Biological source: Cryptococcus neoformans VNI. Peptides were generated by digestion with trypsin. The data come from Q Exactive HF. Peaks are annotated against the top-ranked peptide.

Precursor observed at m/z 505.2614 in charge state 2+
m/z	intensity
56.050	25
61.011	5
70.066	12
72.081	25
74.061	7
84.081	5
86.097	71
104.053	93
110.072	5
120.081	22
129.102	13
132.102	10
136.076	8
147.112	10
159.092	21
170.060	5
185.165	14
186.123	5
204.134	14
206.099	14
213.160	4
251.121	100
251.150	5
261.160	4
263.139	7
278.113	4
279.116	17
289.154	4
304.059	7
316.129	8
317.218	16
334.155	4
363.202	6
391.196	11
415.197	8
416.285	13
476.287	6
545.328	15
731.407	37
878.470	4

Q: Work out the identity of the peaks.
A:
147.11,y1
204.13,y2
317.22,y3
416.29,y4
545.33,y5
731.41,y6
878.47,y7
279.12,b2
129.10,y1-H2O
186.12,y2-H2O
251.12,a2
185.17,internal-VL-CO
213.16,internal-VL
316.13,internal-WE
334.16,internal-FW
415.20,internal-WEV
72.08,imm. V
84.08,imm. K-NH3
86.10,imm. L/I
104.05,imm. M
120.08,imm. F
159.09,imm. W

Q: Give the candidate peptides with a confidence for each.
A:
#1 MFWEVLGK (99%)

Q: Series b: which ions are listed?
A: b2.

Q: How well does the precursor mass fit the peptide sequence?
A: Against the calculated m/z of 505.2624, the error is -2.0 ppm.

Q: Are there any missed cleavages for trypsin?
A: Count: 0.